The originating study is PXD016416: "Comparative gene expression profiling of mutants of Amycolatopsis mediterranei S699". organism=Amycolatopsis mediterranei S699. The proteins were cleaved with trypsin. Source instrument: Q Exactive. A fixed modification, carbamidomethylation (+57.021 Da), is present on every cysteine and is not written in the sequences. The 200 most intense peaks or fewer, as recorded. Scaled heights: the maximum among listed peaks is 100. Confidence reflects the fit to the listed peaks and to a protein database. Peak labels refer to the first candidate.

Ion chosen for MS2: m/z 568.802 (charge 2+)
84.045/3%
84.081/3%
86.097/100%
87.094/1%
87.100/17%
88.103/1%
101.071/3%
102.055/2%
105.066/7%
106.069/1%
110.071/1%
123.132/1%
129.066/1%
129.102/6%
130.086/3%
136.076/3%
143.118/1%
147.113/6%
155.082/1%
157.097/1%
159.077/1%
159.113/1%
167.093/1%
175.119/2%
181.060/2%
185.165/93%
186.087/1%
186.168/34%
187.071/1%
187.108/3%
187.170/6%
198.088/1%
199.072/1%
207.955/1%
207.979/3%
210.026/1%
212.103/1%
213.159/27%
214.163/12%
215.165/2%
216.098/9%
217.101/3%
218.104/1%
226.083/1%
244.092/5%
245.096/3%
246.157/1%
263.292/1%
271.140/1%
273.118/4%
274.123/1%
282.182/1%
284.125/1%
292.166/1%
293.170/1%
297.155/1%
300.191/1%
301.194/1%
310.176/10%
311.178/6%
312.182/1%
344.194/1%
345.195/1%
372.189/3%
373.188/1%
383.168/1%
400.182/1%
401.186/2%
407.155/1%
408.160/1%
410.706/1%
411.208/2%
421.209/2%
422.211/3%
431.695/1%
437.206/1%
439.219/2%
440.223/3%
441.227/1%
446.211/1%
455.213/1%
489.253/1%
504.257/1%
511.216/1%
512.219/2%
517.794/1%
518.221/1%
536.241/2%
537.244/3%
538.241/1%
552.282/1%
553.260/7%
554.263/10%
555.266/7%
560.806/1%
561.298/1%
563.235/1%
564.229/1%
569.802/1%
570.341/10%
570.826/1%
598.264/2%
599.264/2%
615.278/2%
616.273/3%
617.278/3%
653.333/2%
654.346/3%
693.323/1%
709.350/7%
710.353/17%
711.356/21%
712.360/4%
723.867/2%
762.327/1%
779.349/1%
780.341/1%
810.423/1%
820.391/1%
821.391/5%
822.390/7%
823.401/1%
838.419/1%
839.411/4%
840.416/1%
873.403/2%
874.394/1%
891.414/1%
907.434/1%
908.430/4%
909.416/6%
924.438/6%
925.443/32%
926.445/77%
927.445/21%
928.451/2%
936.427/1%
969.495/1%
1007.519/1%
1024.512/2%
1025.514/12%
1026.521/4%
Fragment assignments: imm E-H2O (84.045); imm K-NH3 (84.081); imm L/I (86.097); imm L/I isotope (87.100); imm L/I 2nd isotope (88.103); imm Q (101.071); imm E (102.055); y1-H2O (129.102); y1-NH3 (130.086); imm Y (136.076); y1 (147.113); internal GV (157.097); internal VS-CO (159.113); a2 (185.165); internal QG (186.087); internal VS (187.108); internal SQ-H2O (198.088); b2 (213.159); internal SQ (216.098); internal SQ isotope (217.101); internal SQ 2nd isotope (218.104); internal NE-H2O (226.083); internal NE (244.092); internal GVN (271.140); internal SQG (273.118); internal SQG isotope (274.123); b3-H2O (282.182); y2-H2O (292.166); b3 (300.191); y2 (310.176); internal VSQG (372.189); internal GVNE (400.182); internal NEY (407.155); y3-H2O (421.209); y3 (439.219); y4 (553.260); y6 (709.350); y8 (924.438)
Candidate: IVSQGVNEYK (confidence 0.99)
PTMs: none | Molecular formula: C50H81N13O17 | Monoisotopic mass: 1135.5873 Da | Bond coverage: 7 of 9 | Source protein: Fe-S cluster assembly ATP-binding protein (RAM_14390, A0A9R0U870) | Location: 185-194 | Neutral mass: 1135.589 Da | Stretches of unproven order: I1-V2, G5-V6